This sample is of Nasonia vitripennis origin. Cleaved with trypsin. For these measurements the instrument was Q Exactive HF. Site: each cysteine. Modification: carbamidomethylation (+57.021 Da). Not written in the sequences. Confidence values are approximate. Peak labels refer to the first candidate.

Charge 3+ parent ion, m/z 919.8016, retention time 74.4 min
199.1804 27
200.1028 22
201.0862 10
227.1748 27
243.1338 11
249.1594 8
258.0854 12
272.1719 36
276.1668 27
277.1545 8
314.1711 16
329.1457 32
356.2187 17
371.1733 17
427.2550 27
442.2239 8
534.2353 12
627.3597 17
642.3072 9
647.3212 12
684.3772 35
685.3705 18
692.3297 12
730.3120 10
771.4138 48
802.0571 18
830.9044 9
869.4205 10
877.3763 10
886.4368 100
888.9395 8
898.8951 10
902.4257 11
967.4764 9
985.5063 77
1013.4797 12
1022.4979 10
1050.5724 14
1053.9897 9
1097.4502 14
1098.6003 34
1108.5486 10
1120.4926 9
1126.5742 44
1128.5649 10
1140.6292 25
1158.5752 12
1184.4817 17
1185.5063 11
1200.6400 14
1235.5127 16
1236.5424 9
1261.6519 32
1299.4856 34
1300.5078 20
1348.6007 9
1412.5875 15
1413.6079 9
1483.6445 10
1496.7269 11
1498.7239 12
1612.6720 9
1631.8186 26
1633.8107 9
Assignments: 272.1719 (y2), 627.3597 (y6), 684.3772 (y7), 771.4138 (y8), 886.4368 (y9), 985.5063 (y10), 1098.6003 (y11), 1261.6519 (y12), 1631.8186 (y15), 1158.5752 (y21²⁺), 200.1028 (b2), 329.1457 (b3), 442.2239 (b4), 642.3072 (b6), 1013.4797 (b9), 1126.5742 (b10), 692.3297 (b12²⁺), 1496.7269 (b13), 277.1545 (y5-NH3²⁺), 869.4205 (y9-NH3), 1108.5486 (b10-H2O), 201.0862 (internal AE), 243.1338 (internal EI), 314.1711 (internal EIA), 371.1733 (internal LPC), 534.2353 (internal PCIY), 647.3212 (internal PCIYL)
Top hit: AQEIAEENKLPCIYLVDSGGANLPR
Match confidence: confident
Not ruled out: -
Modified residues: only the fixed ones
Chemical formula: C119H193N33O40S
Calculated mass: 2756.3803 Da
Precursor error: +1.0 ppm
Intensity explained: 56%
Backbone bonds with an ion: 15 of 24
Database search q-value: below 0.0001
Observed mass: 2756.383 Da
Order not fixed by the main ion series: A1-Q2, A5-E6, E7-K9, P11-C12, G20-L23, P24-R25
Probably mixed in: ILEAIDSGYFYDTM[+15.9949]GK (2+, m/z 919.93): 227.1748 (b2), 356.2187 (b3), 427.2550 (b4), 730.3120 (y6), 877.3763 (y7), 1483.6445 (y13), 1612.6720 (y14)